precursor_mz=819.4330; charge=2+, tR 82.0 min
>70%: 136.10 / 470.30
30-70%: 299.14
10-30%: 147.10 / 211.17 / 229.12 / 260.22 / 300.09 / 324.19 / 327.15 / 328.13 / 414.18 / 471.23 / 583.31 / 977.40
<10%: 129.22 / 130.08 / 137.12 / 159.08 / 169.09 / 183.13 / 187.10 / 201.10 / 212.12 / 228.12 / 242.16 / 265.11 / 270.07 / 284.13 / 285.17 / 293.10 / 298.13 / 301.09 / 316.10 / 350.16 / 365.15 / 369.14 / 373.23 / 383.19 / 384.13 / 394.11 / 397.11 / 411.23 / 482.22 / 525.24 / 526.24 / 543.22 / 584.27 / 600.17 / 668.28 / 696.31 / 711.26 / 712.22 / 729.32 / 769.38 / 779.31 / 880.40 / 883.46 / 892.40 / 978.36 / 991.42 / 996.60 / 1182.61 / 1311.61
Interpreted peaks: 147.10 (y1+), 260.22 (y2+), 373.23 (y3+), 470.30 (y4+), 583.31 (y5+), 769.38 (y6+), 883.46 (y7+), 996.60 (y8+), 1182.61 (y10+), 327.15 (b2+), 130.08 (y1-NH3+), 242.16 (y2-H2O+), 299.14 (a2+), 159.08 (imm(W)), 471.23 (y4+ 13C), 584.27 (y5+ 13C)
Proposed peptide: YYEGELNWIPLIK
Confidence: 0.99
Monoisotopic mass: 1636.8501 Da | Explained intensity: 42% | Backbone bonds with an ion: 10 of 12 | Neutral mass: 1636.851 Da

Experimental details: Proteins were digested with trypsin. Tandem mass spectra were obtained by HCD. Fragment tolerance: 0.5 m/z.